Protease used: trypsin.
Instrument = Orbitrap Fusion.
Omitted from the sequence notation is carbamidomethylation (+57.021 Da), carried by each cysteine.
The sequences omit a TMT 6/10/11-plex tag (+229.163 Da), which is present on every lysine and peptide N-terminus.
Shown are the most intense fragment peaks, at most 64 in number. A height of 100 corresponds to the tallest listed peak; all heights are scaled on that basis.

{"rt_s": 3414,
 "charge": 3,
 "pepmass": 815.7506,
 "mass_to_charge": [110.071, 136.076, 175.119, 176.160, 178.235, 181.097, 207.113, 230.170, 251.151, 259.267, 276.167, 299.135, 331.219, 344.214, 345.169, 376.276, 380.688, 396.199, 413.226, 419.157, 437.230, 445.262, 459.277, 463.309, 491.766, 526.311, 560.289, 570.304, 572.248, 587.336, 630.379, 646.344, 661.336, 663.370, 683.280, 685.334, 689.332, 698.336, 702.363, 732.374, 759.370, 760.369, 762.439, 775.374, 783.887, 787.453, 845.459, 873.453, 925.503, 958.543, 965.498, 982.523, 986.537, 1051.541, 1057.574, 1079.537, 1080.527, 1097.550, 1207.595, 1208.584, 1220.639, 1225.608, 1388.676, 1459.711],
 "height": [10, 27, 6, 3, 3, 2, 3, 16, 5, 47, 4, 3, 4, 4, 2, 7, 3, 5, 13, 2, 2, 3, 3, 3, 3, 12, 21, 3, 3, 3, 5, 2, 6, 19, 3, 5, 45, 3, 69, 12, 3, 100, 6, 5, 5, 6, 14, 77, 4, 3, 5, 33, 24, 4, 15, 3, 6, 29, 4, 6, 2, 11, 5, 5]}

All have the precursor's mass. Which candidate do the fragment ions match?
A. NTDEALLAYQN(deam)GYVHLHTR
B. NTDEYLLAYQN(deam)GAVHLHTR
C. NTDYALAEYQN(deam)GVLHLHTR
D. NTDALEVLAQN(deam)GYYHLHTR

Candidate A, NTDEALLAYQN(deam)GYVHLHTR. Matched b and y ion counts: 22 for A, 11 for B, 9 for C and 10 for D.

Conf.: 99%
Explained peaks: imm(H) at 110.071, imm(Y) at 136.076, y1 at 175.119, whole tag at 230.170, internal HL at 251.151, y2 at 276.167, b1 at 344.214, y3-NH3 at 396.199, y3 at 413.226, b2 at 445.262, y8^2+ at 491.766, y4 at 526.311, b3 at 560.289, y5-NH3 at 646.344, a4 at 661.336, y5 at 663.370, b4 at 689.332, a5 at 732.374, b5 at 760.369, y6 at 762.439, a6 at 845.459, b6 at 873.453, y7 at 925.503, a7 at 958.543, y8-NH3 at 965.498, y8 at 982.523, b7 at 986.537, b8 at 1057.574, y9-H2O at 1079.537, y9-NH3 at 1080.527, y9 at 1097.550, y10-H2O at 1207.595, y10-NH3 at 1208.584, b9 at 1220.639, y10 at 1225.608, y11 at 1388.676, y12 at 1459.711